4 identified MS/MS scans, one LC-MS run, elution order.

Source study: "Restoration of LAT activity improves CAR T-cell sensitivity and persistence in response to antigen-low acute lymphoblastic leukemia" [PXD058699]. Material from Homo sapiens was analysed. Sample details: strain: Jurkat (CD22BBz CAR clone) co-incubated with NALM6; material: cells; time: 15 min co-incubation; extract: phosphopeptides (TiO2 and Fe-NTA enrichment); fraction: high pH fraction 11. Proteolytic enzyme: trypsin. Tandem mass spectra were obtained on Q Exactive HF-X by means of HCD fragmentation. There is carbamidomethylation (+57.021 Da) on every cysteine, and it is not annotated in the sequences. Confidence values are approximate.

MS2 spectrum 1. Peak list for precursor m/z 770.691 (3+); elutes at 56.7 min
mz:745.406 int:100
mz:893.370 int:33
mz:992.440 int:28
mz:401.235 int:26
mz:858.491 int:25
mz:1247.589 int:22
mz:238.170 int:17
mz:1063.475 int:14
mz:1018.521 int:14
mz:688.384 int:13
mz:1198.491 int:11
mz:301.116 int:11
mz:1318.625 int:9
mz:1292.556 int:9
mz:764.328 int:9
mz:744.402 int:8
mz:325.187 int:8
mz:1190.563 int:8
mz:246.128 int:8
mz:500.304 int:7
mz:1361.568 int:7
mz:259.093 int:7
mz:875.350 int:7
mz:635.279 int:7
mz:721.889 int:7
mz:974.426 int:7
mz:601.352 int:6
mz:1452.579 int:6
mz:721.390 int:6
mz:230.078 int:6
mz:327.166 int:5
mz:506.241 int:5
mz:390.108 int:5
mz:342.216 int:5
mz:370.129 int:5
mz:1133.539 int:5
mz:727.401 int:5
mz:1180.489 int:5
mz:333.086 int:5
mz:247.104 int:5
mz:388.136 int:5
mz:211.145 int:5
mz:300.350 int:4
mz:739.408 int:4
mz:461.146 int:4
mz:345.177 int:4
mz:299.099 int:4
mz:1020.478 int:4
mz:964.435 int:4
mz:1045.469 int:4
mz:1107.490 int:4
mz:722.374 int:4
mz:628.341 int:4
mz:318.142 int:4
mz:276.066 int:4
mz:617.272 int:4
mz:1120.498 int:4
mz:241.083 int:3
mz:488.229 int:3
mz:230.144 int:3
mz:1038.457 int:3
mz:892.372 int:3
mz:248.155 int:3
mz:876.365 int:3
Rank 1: DK[Label:2H(4)]EEEEEVAGGDCIGSTVYSK[Label:2H(4)]
Reliability: confident, 99%
Explained peaks:
mz:745.406 int:100 <y7>
mz:893.370 int:33 <b7>
mz:992.440 int:28 <b8>
mz:401.235 int:26 <y3>
mz:858.491 int:25 <y8>
mz:1247.589 int:22 <y12>
mz:238.170 int:17 <y2>
mz:1063.475 int:14 <b9>
mz:1018.521 int:14 <y9>
mz:688.384 int:13 <y6>
mz:1198.491 int:11 <?>
mz:301.116 int:11 <internal AGGD>
mz:1318.625 int:9 <y13>
mz:1292.556 int:9 <b12>
mz:764.328 int:9 <b6>
mz:744.402 int:8 <?>
mz:325.187 int:8 <?>
mz:1190.563 int:8 <y11>
mz:246.128 int:8 <?>
mz:500.304 int:7 <y4>
mz:1361.568 int:7 <?>
mz:259.093 int:7 <internal EE>
mz:875.350 int:7 <?>
mz:635.279 int:7 <b5>
mz:721.889 int:7 <?>
mz:974.426 int:7 <b8-H2O>
mz:601.352 int:6 <y5>
mz:1452.579 int:6 <b13>
mz:721.390 int:6 <?>
mz:230.078 int:6 <internal GGD>
mz:327.166 int:5 <?>
mz:506.241 int:5 <b4>
mz:390.108 int:5 <internal GGDC>
mz:342.216 int:5 <?>
mz:370.129 int:5 <?>
mz:1133.539 int:5 <y10>
mz:727.401 int:5 <y7-H2O>
mz:1180.489 int:5 <?>
mz:333.086 int:5 <internal GDC>
mz:247.104 int:5 <?>
mz:388.136 int:5 <internal EEE>
mz:211.145 int:5 <?>
mz:300.350 int:4 <?>
mz:739.408 int:4 <?>
mz:461.146 int:4 <?>
mz:345.177 int:4 <internal GSTV>
mz:299.099 int:4 <?>
mz:1020.478 int:4 <?>
mz:964.435 int:4 <?>
mz:1045.469 int:4 <b9-H2O>
mz:1107.490 int:4 <?>
mz:722.374 int:4 <?>
mz:628.341 int:4 <?>
mz:318.142 int:4 <b5++>
mz:276.066 int:4 <internal DC>
mz:617.272 int:4 <b5-H2O>
mz:1120.498 int:4 <b10>
mz:241.083 int:3 <internal EE-H2O>
mz:488.229 int:3 <b4-H2O>
mz:230.144 int:3 <b2-H2O>
mz:1038.457 int:3 <?>
mz:892.372 int:3 <?>
mz:248.155 int:3 <b2>
mz:876.365 int:3 <?>

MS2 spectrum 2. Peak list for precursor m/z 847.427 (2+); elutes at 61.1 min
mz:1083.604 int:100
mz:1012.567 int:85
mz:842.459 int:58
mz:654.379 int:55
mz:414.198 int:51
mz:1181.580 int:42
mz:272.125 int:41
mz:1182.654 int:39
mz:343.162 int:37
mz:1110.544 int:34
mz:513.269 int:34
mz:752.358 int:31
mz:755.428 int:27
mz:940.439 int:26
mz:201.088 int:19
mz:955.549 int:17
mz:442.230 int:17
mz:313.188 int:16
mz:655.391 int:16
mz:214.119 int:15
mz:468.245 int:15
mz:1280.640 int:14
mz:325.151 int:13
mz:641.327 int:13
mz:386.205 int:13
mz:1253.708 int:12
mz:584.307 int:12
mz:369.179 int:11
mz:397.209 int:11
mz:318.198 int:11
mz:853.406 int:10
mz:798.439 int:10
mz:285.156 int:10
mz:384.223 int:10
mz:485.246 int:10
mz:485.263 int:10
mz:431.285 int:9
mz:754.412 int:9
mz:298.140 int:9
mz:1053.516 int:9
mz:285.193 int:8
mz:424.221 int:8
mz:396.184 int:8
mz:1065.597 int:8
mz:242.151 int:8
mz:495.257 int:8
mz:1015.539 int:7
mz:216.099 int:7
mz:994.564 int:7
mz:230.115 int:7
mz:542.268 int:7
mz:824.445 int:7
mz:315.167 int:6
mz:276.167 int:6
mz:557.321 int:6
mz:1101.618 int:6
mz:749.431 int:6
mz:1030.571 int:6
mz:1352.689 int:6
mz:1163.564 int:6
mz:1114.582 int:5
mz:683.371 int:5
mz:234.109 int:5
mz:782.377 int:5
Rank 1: AEAAAVAGLSTPGS[Phospho]LHR[Label:13C(6)]
Reliability: confident, 99%
Explained peaks:
mz:1083.604 int:100 <y11-H3PO4>
mz:1012.567 int:85 <y10-H3PO4>
mz:842.459 int:58 <y8-H3PO4>
mz:654.379 int:55 <y6-H3PO4>
mz:414.198 int:51 <b5>
mz:1181.580 int:42 <y11>
mz:272.125 int:41 <b3>
mz:1182.654 int:39 <?>
mz:343.162 int:37 <b4>
mz:1110.544 int:34 <y10>
mz:513.269 int:34 <b6>
mz:752.358 int:31 <y6>
mz:755.428 int:27 <y7-H3PO4>
mz:940.439 int:26 <y8>
mz:201.088 int:19 <b2>
mz:955.549 int:17 <y9-H3PO4>
mz:442.230 int:17 <?>
mz:313.188 int:16 <internal AAAV>
mz:655.391 int:16 <?>
mz:214.119 int:15 <internal AAA>
mz:468.245 int:15 <?>
mz:1280.640 int:14 <y12>
mz:325.151 int:13 <b4-H2O>
mz:641.327 int:13 <b8>
mz:386.205 int:13 <a5>
mz:1253.708 int:12 <y13-H3PO4>
mz:584.307 int:12 <b7>
mz:369.179 int:11 <?>
mz:397.209 int:11 <?>
mz:318.198 int:11 <y2>
mz:853.406 int:10 <y7>
mz:798.439 int:10 <precursor-H3PO4++>
mz:285.156 int:10 <?>
mz:384.223 int:10 <?>
mz:485.246 int:10 <?>
mz:485.263 int:10 <?>
mz:431.285 int:9 <y3>
mz:754.412 int:9 <b9>
mz:298.140 int:9 <?>
mz:1053.516 int:9 <y9>
mz:285.193 int:8 <?>
mz:424.221 int:8 <?>
mz:396.184 int:8 <b5-H2O>
mz:1065.597 int:8 <?>
mz:242.151 int:8 <internal AAV>
mz:495.257 int:8 <b6-H2O>
mz:1015.539 int:7 <?>
mz:216.099 int:7 <?>
mz:994.564 int:7 <?>
mz:230.115 int:7 <?>
mz:542.268 int:7 <?>
mz:824.445 int:7 <?>
mz:315.167 int:6 <a4>
mz:276.167 int:6 <?>
mz:557.321 int:6 <y5-H3PO4>
mz:1101.618 int:6 <?>
mz:749.431 int:6 <?>
mz:1030.571 int:6 <?>
mz:1352.689 int:6 <?>
mz:1163.564 int:6 <y11-H2O>
mz:1114.582 int:5 <?>
mz:683.371 int:5 <?>
mz:234.109 int:5 <?>
mz:782.377 int:5 <?>

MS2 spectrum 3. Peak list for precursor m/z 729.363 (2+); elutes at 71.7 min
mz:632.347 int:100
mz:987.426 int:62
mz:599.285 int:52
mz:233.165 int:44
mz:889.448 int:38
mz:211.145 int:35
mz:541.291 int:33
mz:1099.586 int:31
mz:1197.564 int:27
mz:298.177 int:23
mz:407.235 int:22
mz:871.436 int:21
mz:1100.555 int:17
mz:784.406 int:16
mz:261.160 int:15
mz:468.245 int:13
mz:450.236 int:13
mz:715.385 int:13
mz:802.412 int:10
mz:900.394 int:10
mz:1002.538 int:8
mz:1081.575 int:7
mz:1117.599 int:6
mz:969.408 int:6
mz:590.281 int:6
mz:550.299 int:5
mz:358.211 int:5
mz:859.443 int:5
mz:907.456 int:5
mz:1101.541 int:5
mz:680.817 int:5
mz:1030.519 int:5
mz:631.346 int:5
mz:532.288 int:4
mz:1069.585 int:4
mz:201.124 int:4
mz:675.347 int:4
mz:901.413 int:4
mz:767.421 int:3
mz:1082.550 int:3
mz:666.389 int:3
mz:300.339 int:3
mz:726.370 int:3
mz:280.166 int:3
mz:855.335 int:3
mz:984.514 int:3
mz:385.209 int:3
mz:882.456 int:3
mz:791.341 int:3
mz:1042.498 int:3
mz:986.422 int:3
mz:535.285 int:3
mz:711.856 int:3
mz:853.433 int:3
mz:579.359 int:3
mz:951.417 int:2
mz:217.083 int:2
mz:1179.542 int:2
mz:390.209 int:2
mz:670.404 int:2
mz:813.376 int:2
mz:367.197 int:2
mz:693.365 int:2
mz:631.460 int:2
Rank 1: FLPISST[Phospho]PQPER[Label:13C(6)]
Reliability: fairly confident, 95%
Explained peaks:
mz:632.347 int:100 <y5>
mz:987.426 int:62 <y8>
mz:599.285 int:52 <y10++>
mz:233.165 int:44 <a2>
mz:889.448 int:38 <y8-H3PO4>
mz:211.145 int:35 <internal LP>
mz:541.291 int:33 <?>
mz:1099.586 int:31 <y10-H3PO4>
mz:1197.564 int:27 <y10>
mz:298.177 int:23 <internal PIS>
mz:407.235 int:22 <y3>
mz:871.436 int:21 <?>
mz:1100.555 int:17 <?>
mz:784.406 int:16 <?>
mz:261.160 int:15 <b2>
mz:468.245 int:13 <?>
mz:450.236 int:13 <?>
mz:715.385 int:13 <y6-H3PO4>
mz:802.412 int:10 <y7-H3PO4>
mz:900.394 int:10 <y7>
mz:1002.538 int:8 <y9-H3PO4>
mz:1081.575 int:7 <?>
mz:1117.599 int:6 <?>
mz:969.408 int:6 <y8-H2O>
mz:590.281 int:6 <y10-H2O++>
mz:550.299 int:5 <y10-H3PO4++>
mz:358.211 int:5 <b3>
mz:859.443 int:5 <?>
mz:907.456 int:5 <?>
mz:1101.541 int:5 <?>
mz:680.817 int:5 <?>
mz:1030.519 int:5 <?>
mz:631.346 int:5 <?>
mz:532.288 int:4 <?>
mz:1069.585 int:4 <?>
mz:201.124 int:4 <internal IS>
mz:675.347 int:4 <?>
mz:901.413 int:4 <?>
mz:767.421 int:3 <?>
mz:1082.550 int:3 <?>
mz:666.389 int:3 <?>
mz:300.339 int:3 <?>
mz:726.370 int:3 <?>
mz:280.166 int:3 <internal PIS-H2O>
mz:855.335 int:3 <?>
mz:984.514 int:3 <?>
mz:385.209 int:3 <internal PISS>
mz:882.456 int:3 <?>
mz:791.341 int:3 <?>
mz:1042.498 int:3 <?>
mz:986.422 int:3 <?>
mz:535.285 int:3 <?>
mz:711.856 int:3 <?>
mz:853.433 int:3 <?>
mz:579.359 int:3 <?>
mz:951.417 int:2 <?>
mz:217.083 int:2 <?>
mz:1179.542 int:2 <y10-H2O>
mz:390.209 int:2 <y3-NH3>
mz:670.404 int:2 <?>
mz:813.376 int:2 <?>
mz:367.197 int:2 <?>
mz:693.365 int:2 <?>
mz:631.460 int:2 <?>

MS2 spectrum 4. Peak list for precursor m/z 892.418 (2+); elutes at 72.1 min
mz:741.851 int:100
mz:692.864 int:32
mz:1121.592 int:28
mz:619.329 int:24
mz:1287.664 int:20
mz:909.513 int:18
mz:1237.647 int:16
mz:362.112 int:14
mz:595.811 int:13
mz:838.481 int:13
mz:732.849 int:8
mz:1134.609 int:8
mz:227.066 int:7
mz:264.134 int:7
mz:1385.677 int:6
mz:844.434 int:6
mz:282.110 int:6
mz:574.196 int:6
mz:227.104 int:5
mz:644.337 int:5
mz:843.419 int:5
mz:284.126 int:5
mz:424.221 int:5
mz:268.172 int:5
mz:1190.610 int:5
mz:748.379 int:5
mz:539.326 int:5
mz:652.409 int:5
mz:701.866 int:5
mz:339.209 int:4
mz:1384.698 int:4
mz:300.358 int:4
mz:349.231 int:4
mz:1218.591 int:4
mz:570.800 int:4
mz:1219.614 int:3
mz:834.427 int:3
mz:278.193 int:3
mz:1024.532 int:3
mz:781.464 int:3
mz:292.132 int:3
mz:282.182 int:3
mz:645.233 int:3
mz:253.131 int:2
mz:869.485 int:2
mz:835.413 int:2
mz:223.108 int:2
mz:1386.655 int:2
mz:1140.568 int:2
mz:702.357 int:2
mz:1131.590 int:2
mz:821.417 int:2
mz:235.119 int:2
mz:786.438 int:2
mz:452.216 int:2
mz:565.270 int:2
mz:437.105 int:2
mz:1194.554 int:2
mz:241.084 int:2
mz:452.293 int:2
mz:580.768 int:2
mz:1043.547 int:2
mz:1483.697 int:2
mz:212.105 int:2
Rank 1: ATEPPS[Phospho]PDAGELSLASR[Label:13C(6)]
Reliability: confident, 99%
Explained peaks:
mz:741.851 int:100 <y14++>
mz:692.864 int:32 <y14-H3PO4++>
mz:1121.592 int:28 <y11>
mz:619.329 int:24 <?>
mz:1287.664 int:20 <y13-H3PO4>
mz:909.513 int:18 <y9>
mz:1237.647 int:16 <?>
mz:362.112 int:14 <internal PPS[Phospho]>
mz:595.811 int:13 <y12-H3PO4++>
mz:838.481 int:13 <y8>
mz:732.849 int:8 <y14-H2O++>
mz:1134.609 int:8 <?>
mz:227.066 int:7 <?>
mz:264.134 int:7 <?>
mz:1385.677 int:6 <?>
mz:844.434 int:6 <?>
mz:282.110 int:6 <?>
mz:574.196 int:6 <internal PPS[Phospho]PD>
mz:227.104 int:5 <internal EP>
mz:644.337 int:5 <y13-H3PO4++>
mz:843.419 int:5 <?>
mz:284.126 int:5 <b3-H2O>
mz:424.221 int:5 <?>
mz:268.172 int:5 <y2>
mz:1190.610 int:5 <y12-H3PO4>
mz:748.379 int:5 <?>
mz:539.326 int:5 <y5>
mz:652.409 int:5 <y6>
mz:701.866 int:5 <?>
mz:339.209 int:4 <y3>
mz:1384.698 int:4 <?>
mz:300.358 int:4 <?>
mz:349.231 int:4 <?>
mz:1218.591 int:4 <?>
mz:570.800 int:4 <?>
mz:1219.614 int:3 <?>
mz:834.427 int:3 <?>
mz:278.193 int:3 <?>
mz:1024.532 int:3 <y10>
mz:781.464 int:3 <?>
mz:292.132 int:3 <?>
mz:282.182 int:3 <?>
mz:645.233 int:3 <b6-H2O>
mz:253.131 int:2 <?>
mz:869.485 int:2 <?>
mz:835.413 int:2 <?>
mz:223.108 int:2 <?>
mz:1386.655 int:2 <?>
mz:1140.568 int:2 <?>
mz:702.357 int:2 <?>
mz:1131.590 int:2 <?>
mz:821.417 int:2 <?>
mz:235.119 int:2 <?>
mz:786.438 int:2 <?>
mz:452.216 int:2 <?>
mz:565.270 int:2 <?>
mz:437.105 int:2 <?>
mz:1194.554 int:2 <?>
mz:241.084 int:2 <?>
mz:452.293 int:2 <y4>
mz:580.768 int:2 <?>
mz:1043.547 int:2 <?>
mz:1483.697 int:2 <?>
mz:212.105 int:2 <?>